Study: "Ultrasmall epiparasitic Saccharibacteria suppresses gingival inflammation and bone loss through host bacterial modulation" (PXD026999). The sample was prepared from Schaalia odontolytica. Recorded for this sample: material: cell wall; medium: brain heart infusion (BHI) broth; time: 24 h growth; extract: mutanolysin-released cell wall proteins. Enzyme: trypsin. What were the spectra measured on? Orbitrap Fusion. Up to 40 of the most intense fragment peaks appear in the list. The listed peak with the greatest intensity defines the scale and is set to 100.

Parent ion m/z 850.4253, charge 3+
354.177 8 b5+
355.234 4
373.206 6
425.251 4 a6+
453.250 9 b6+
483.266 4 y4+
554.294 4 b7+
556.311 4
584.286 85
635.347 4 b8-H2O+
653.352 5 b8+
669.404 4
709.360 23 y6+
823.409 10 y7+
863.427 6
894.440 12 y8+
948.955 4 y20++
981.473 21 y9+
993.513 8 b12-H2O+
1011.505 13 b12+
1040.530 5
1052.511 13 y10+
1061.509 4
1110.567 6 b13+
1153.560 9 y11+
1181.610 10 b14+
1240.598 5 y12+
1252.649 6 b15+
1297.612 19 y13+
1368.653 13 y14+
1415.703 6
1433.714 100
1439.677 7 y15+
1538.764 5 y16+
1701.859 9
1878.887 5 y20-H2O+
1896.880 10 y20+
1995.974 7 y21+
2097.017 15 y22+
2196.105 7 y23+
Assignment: GPAGAVTVGN[Deamidated]SVVAAGSTASANPEAQHK
Posterior probability: 80%
Other contenders: none in contention